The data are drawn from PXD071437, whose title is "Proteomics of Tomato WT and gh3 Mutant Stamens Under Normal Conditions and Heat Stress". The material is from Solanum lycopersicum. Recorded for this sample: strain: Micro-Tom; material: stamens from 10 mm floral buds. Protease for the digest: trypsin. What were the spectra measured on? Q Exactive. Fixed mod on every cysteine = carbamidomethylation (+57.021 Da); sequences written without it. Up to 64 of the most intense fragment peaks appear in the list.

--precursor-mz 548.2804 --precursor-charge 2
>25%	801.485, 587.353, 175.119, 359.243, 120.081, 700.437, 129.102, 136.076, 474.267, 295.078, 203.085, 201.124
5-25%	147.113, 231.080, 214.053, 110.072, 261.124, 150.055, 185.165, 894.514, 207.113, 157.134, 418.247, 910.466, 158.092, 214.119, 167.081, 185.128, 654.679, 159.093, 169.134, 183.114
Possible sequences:
1. M[Oxidation]M[Oxidation]TLIDLAR | 99%
Chemical formula: C45H82N12O15S2; Theoretical neutral mass: 1094.5464 Da; Explained intensity: 53%; Backbone bonds with an ion: 6 of 8; Measured neutral mass: 1094.546 Da; Order not fixed by the main ion series: L7-A8
Fragment ions:
y7	801.485
y5	587.353
y1	175.119
y3	359.243
y6	700.437
y4	474.267
b2	295.078
b2-CH4SO	231.080
internal LA-CO	157.134
y1-NH3	158.092
internal LA	185.128